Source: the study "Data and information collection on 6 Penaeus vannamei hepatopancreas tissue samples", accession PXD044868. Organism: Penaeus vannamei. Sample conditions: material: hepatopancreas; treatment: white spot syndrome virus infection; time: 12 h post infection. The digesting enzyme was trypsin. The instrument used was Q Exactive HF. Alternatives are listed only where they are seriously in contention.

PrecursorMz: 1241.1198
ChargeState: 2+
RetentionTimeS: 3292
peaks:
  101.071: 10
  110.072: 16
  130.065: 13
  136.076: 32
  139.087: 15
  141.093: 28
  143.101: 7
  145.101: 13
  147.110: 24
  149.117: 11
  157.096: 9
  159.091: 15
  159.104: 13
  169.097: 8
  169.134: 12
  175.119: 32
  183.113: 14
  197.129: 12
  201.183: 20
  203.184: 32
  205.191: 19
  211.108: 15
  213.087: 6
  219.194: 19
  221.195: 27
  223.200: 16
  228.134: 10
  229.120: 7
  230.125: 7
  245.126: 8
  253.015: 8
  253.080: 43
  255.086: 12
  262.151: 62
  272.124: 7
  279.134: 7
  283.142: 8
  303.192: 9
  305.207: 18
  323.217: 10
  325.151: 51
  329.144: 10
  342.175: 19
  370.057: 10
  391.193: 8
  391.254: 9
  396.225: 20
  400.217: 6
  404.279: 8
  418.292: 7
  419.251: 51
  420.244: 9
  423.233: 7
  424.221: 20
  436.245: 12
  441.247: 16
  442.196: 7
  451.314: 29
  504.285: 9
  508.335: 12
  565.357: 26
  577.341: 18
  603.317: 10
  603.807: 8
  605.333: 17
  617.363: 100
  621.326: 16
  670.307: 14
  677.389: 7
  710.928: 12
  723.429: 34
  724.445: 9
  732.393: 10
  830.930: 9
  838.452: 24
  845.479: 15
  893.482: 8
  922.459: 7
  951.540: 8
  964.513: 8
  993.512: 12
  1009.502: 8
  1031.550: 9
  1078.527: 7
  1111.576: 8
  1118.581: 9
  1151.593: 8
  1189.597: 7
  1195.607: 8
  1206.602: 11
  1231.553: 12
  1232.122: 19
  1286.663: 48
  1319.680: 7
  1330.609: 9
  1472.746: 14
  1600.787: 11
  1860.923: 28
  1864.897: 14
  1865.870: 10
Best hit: [iTRAQ8plex]-NW[Oxidation]PYGAWPASGEIDILESR - 0.80; [iTRAQ8plex]-NWP[Oxidation]YGAWPASGEIDILESR - 0.10
Positional isomers that this scan does not fully resolve.
Annotated peaks (best match): immonium Y at 136.076, immonium W at 159.091, y1 at 175.119, y2-NH3 at 245.126, y2 at 262.151, y3 at 391.193, a1 at 391.254, b1 at 419.251, internal PASGE at 442.196, y4 at 504.285, b2-H2O at 603.317, y5 at 617.363, b2 at 621.326, y6 at 732.393, y7 at 845.479, y17-NH3++ at 922.459, b6 at 1009.502, y9 at 1031.550, y10 at 1118.581, y11 at 1189.597, b7 at 1195.607, prec-H2O++ at 1232.122, y12 at 1286.663, y13 at 1472.746, y15 at 1600.787, y17 at 1860.923, b14 at 1864.897